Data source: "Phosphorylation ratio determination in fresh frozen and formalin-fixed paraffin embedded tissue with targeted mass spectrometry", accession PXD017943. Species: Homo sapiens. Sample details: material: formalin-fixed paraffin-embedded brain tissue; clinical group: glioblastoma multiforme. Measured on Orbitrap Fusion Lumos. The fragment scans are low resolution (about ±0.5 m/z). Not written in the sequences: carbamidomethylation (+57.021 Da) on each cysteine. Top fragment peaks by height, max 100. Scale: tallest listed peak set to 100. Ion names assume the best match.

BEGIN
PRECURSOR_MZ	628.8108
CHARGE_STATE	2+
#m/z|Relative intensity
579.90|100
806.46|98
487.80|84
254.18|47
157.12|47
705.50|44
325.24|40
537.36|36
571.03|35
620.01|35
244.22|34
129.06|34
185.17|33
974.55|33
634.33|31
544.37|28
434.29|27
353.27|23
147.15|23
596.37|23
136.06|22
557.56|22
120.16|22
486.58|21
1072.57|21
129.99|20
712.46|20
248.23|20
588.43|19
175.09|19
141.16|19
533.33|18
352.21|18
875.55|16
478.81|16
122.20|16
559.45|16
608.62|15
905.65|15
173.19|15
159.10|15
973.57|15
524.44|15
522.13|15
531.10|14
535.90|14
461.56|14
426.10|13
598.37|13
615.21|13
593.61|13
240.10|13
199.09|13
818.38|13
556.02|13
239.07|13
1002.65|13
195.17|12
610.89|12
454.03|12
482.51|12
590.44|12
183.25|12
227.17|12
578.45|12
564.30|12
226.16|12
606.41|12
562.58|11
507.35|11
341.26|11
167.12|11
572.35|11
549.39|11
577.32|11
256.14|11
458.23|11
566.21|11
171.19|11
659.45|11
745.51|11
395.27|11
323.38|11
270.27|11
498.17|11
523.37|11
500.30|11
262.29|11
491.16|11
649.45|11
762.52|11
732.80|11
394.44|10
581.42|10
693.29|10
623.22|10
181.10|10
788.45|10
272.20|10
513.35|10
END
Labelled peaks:
mz,ion
147.15,y1
248.23,y2
434.29,y4
533.33,y5
634.33,y6
705.50,y7
806.46,y8
905.65,y9
1072.57,y10
185.17,b2
352.21,b3
129.06,y1-H2O
788.45,y8-H2O
974.55,y10-H3PO4
487.80,y10-H3PO4²⁺
167.12,b2-H2O
254.18,b3-H3PO4
353.27,b4-H3PO4
157.12,a2
579.90,precursor-H3PO4²⁺
620.01,precursor-H2O²⁺
Best hit: ALS(+79.97)VTATVGETK [firm]
Modified residues: phosphorylation on S3; Formula: C50H90N13O22P; Error: +0.8 ppm; Matched intensity: 40%; Bonds covered: 9 of 11; Protein match: Microtubule-associated serine/threonine-protein kinase 4 (MAST4, O15021); Position in protein: 2550-2561; Protein's organism: Homo sapiens; Measured neutral mass: 1255.607 Da